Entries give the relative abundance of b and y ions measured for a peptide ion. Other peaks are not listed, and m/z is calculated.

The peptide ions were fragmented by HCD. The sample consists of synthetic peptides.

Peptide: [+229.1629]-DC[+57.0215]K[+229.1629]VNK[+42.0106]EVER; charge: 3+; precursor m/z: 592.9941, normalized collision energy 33
175.119; 100 y1
304.162; 3 y2
345.197; 35 b1
403.230; 32 y3
431.746; 13 b3++
481.281; 27 b4++
505.228; 3 b2
532.273; 6 y4
538.302; 22 b5++
623.355; 29 b6++
636.877; 9 y8++
687.876; 87 b7++
702.378; 5 y5
716.893; 46 y9++
737.410; 36 b8++
801.932; 80 b9++
816.421; 9 y6
915.489; 3 y7

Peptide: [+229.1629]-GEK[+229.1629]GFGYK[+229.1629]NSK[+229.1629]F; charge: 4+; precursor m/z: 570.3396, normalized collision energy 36
287.192; 27 b1
387.250; 73 b3++
415.760; 36 b4++
416.234; 55 b2
489.295; 82 b5++
517.805; 45 b6++
518.980; 91 b8+++
523.344; 36 y2
541.342; 45 y5++
556.994; 82 b9+++
586.005; 36 b10+++
599.337; 36 b7++
610.376; 45 y3
621.708; 100 y10+++
622.874; 18 y6++
651.385; 73 y7++
664.722; 18 y11+++
724.419; 55 y4
724.919; 18 y8++
753.429; 45 y9++

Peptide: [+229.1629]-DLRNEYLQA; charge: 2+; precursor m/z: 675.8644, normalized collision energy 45
218.114; 8 y2
345.197; 100 b1
364.716; 22 b4++
429.238; 80 b5++
458.281; 31 b2
510.769; 20 b6++
567.311; 5 b7++
614.382; 4 b3
728.425; 3 b4
857.468; 9 b5
893.448; 1 y7
1006.532; 17 y8
1020.531; 4 b6

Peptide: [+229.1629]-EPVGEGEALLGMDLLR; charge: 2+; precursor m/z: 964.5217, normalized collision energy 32
175.119; 21 y1
288.203; 2 y2
359.213; 100 b1
401.287; 39 y3
456.266; 5 b2
516.314; 3 y4
555.334; 14 b3
612.355; 5 b4
647.354; 2 y5
687.358; 2 y13++
704.376; 12 y6
741.398; 14 b5
785.419; 19 y15++
798.419; 4 b6
817.460; 9 y7
927.462; 11 b7
930.544; 7 y8
998.499; 13 b8
1001.581; 15 y9
1111.583; 11 b9
1130.624; 3 y10
1187.645; 21 y11
1224.667; 8 b10
1281.689; 4 b11
1316.688; 4 y12
1373.709; 21 y13
1412.729; 3 b12
1527.756; 15 b13
1569.830; 76 y15
1640.840; 3 b14
1753.924; 4 b15

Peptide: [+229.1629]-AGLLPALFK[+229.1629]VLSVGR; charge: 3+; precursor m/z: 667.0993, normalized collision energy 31
120.081; 4 F immonium
175.119; 26 y1
232.140; 10 y2
301.207; 26 b1
331.209; 7 y3
358.229; 7 b2
418.241; 21 y4
471.313; 33 b3
494.329; 8 y7++
531.325; 15 y5
567.863; 14 y8++
584.397; 64 b4
624.406; 11 y9++
630.393; 17 y6
685.452; 49 b9++
708.450; 100 y11++
734.986; 42 b10++
752.487; 26 b6
764.992; 33 y12++
791.528; 44 b11++
821.534; 11 y13++
835.044; 33 b12++
850.045; 46 y14++
865.571; 9 b7
884.579; 17 b13++
913.089; 47 b14++
987.651; 8 y7
1012.639; 4 b8
1134.720; 11 y8
1415.894; 23 y11

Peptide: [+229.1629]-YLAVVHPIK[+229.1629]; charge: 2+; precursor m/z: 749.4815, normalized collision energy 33
362.239; 3 y4++
376.276; 29 y1
393.234; 21 b1
456.779; 4 b6++
489.360; 7 y2
496.826; 2 y7++
505.305; 2 b7++
506.318; 21 b2
553.368; 3 y8++
561.847; 1 b8++
577.355; 34 b3
586.413; 100 y3
676.423; 48 b4
723.471; 32 y4
775.492; 60 b5
822.540; 18 y5
912.550; 30 b6
921.608; 12 y6
992.645; 11 y7
1105.729; 7 y8
1122.687; 5 b8

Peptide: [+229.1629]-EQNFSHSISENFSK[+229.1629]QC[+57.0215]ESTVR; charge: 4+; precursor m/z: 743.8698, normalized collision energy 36
175.119; 31 y1
274.187; 2 y2
359.213; 9 b1
462.267; 15 y4
486.740; 35 b6++
530.256; 64 b7++
586.799; 4 b8++
591.310; 5 y5
601.314; 61 b3
618.832; 5 y8++
630.315; 8 b9++
662.348; 19 y9++
694.836; 4 b10++
713.355; 19 y16+++
735.882; 20 y10++
741.380; 3 b15+++
748.383; 38 b4
751.340; 6 y6
751.857; 7 b11++
792.904; 24 y11++
825.391; 4 b12++
835.415; 99 b5
857.425; 24 y12++
879.399; 7 y7
900.431; 6 b19+++
900.941; 100 y13++
933.453; 6 b20+++
957.483; 67 y14++
1000.999; 100 y15++
1069.529; 20 y16++
1113.045; 9 y17++
1323.689; 5 y9

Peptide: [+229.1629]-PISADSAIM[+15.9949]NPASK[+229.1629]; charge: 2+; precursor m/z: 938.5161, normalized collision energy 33
376.276; 45 y1
440.307; 55 b2
463.308; 45 y2
527.339; 27 b3
598.376; 9 b4
631.398; 100 y4
713.403; 91 b5
745.441; 36 y5
800.435; 27 b6
871.472; 55 b7
984.556; 55 b8
1131.592; 9 b9
1163.629; 18 y9
1245.635; 18 b10
1349.693; 9 y11

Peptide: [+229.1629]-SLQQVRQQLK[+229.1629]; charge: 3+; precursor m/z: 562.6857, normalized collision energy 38
245.184; 3 y2++
317.202; 34 b1
376.276; 100 y1
430.286; 43 b2
451.293; 9 y5++
471.290; 44 b6++
489.360; 71 y2
500.827; 14 y6++
535.319; 13 b7++
558.345; 79 b3
564.856; 10 y7++
599.349; 28 b8++
617.418; 40 y3
628.885; 23 y8++
655.891; 17 b9++
685.427; 34 y9++
686.403; 79 b4
745.477; 48 y4
785.472; 28 b5
941.573; 3 b6

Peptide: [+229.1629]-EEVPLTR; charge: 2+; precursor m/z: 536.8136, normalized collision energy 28
175.119; 77 y1
276.167; 6 y2
359.213; 19 b1
486.303; 24 y4
488.255; 40 b2
585.372; 39 y5
587.324; 100 b3
714.414; 28 y6
797.461; 53 b5
898.508; 38 b6